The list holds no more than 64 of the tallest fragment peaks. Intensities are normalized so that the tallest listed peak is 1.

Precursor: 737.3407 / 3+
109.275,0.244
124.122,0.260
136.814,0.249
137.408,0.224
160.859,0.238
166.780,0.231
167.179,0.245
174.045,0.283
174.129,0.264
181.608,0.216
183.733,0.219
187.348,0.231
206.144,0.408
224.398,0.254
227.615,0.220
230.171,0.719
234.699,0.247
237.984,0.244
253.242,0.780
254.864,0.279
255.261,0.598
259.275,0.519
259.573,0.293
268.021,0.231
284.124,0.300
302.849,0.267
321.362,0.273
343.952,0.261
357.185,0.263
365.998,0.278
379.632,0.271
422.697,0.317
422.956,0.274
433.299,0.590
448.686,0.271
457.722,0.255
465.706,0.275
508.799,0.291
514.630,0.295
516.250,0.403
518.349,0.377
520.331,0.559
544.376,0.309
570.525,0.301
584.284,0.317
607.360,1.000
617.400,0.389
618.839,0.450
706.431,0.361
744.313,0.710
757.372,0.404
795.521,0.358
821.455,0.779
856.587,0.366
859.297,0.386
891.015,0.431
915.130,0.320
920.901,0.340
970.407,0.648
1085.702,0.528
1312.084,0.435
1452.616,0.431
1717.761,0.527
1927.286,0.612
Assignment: [+229.1629]-H[+57.0215]C[+57.0215]C[+57.0215]PEGTTC[+57.0215]DVSSGK[+229.1629] (prob. 0.90)
PTMs: a TMT 6/10/11-plex tag on the N-terminus, carbamidomethylation on H1, carbamidomethylation on C2, carbamidomethylation on C3, carbamidomethylation on C9 and a TMT 6/10/11-plex tag on K15; Precursor mass error: +1.6 ppm; Explained intensity: 25%; Cleavages seen: 8 of 14; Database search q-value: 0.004
Marked peaks:
109.275,0.244 ?
124.122,0.260 ?
136.814,0.249 ?
137.408,0.224 ?
160.859,0.238 ?
166.780,0.231 ?
167.179,0.245 ?
174.045,0.283 ?
174.129,0.264 ?
181.608,0.216 ?
183.733,0.219 ?
187.348,0.231 ?
206.144,0.408 ?
224.398,0.254 ?
227.615,0.220 ?
230.171,0.719 tag ion
234.699,0.247 ?
237.984,0.244 ?
253.242,0.780 ?
254.864,0.279 ?
255.261,0.598 ?
259.275,0.519 ?
259.573,0.293 ?
268.021,0.231 ?
284.124,0.300 PEG internal
302.849,0.267 ?
321.362,0.273 ?
343.952,0.261 ?
357.185,0.263 ?
365.998,0.278 ?
379.632,0.271 ?
422.697,0.317 ?
422.956,0.274 ?
433.299,0.590 y2
448.686,0.271 ?
457.722,0.255 ?
465.706,0.275 ?
508.799,0.291 ?
514.630,0.295 ?
516.250,0.403 ?
518.349,0.377 ?
520.331,0.559 y3
544.376,0.309 ?
570.525,0.301 ?
584.284,0.317 b2
607.360,1.000 y4
617.400,0.389 ?
618.839,0.450 ?
706.431,0.361 y5
744.313,0.710 b3
757.372,0.404 ?
795.521,0.358 ?
821.455,0.779 y6
856.587,0.366 ?
859.297,0.386 ?
891.015,0.431 ?
915.130,0.320 ?
920.901,0.340 ?
970.407,0.648 b5
1085.702,0.528 ?
1312.084,0.435 ?
1452.616,0.431 ?
1717.761,0.527 ?
1927.286,0.612 ?

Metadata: Source organism: Mytilus galloprovincialis. Experimental condition: run type: fraction series; material: gills; mixed conditions: control, solvent control (acetone) and TDCPP 10 µg/L at 7 and 28 days; extract: high pH reversed-phase peptide fraction; fraction: fraction 2. Digestion protease: trypsin. The measurements were made on LTQ Orbitrap Elite.